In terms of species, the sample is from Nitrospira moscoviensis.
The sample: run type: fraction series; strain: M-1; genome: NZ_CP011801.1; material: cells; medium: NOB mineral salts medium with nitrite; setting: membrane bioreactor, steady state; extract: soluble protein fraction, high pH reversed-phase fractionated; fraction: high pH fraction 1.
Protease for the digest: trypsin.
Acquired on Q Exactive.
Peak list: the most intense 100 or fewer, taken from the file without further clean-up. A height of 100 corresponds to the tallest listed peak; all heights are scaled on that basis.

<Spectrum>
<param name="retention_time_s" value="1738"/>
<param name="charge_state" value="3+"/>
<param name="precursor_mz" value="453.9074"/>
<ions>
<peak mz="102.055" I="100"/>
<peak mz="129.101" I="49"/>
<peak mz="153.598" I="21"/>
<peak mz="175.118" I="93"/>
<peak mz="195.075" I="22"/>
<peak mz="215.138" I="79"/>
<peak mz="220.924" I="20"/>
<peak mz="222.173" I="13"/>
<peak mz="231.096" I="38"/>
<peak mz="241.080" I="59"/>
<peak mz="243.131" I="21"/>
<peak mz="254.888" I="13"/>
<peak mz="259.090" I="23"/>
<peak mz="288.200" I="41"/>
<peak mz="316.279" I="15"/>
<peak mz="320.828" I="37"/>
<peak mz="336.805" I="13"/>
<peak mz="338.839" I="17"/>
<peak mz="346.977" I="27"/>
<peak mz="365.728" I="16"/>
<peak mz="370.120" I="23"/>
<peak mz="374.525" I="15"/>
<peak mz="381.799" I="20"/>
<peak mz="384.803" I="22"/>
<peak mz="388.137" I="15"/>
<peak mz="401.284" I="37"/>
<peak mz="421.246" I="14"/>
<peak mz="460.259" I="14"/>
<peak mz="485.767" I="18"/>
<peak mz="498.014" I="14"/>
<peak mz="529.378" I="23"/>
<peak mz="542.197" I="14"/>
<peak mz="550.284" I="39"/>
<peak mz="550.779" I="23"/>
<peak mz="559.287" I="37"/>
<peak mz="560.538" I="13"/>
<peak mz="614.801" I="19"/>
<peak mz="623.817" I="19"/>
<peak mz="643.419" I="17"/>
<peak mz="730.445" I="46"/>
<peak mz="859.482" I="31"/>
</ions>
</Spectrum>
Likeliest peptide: LEEEESNKLLR (prob. 0.99)
Elemental formula: C57H98N16O22; Monoisotopic mass: 1358.7042 Da; Error: -2.8 ppm; Share of listed intensity explained: 67%; Precursor neutral mass: 1358.700 Da; Stretches of unproven order: none
Ion assignments: Imm-E = 102.055, y1 = 175.118, a2 = 215.138, internal-EE-CO = 231.096, internal-EE-H2O = 241.080, b2 = 243.131, internal-EE = 259.090, y2 = 288.200, y6(2+) = 365.728, y3 = 401.284, y7-H2O(2+) = 421.246, y8-H2O(2+) = 485.767, y4 = 529.378, y9-H2O(2+) = 550.284, y9-NH3(2+) = 550.779, y9(2+) = 559.287, y10-H2O(2+) = 614.801, y10(2+) = 623.817, y5 = 643.419, y6 = 730.445, y7 = 859.482